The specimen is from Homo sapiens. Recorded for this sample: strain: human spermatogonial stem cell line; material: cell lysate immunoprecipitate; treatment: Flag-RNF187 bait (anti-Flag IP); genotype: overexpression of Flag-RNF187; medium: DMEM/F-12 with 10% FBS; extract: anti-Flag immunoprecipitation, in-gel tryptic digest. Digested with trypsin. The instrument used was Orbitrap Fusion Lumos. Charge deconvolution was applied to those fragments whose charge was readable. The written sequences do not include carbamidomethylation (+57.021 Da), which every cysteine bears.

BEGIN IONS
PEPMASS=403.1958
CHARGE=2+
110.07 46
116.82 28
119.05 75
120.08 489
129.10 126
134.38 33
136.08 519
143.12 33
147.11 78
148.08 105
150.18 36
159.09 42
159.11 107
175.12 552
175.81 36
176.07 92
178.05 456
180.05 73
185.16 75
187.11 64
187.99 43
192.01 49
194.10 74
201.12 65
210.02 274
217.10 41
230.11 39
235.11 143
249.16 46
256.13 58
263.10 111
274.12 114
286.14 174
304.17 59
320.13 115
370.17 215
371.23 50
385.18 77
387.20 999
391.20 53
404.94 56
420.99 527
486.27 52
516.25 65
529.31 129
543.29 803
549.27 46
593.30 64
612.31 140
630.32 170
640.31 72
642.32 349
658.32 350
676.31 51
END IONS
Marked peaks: 175.12 = y1 +R; 387.20 = y3 +PD; 486.27 = y4 +V; 543.29 = y5 +G; 630.32 = y6 +S; 176.07 = b1 +(+27.99)-F; 263.10 = b2 +S; 320.13 = b3 +G; 516.25 = b5 +VP; 370.17 = y3-NH3; 612.31 = y6-H2O; 148.08 = a1; 235.11 = a2; 120.08 = Imm-F
Possible identities:
  (+27.99)-FSGVPDR [possible, 55%]
  FS(+27.99)GVPDR [unlikely, 35%]
The site of the modification is ambiguous.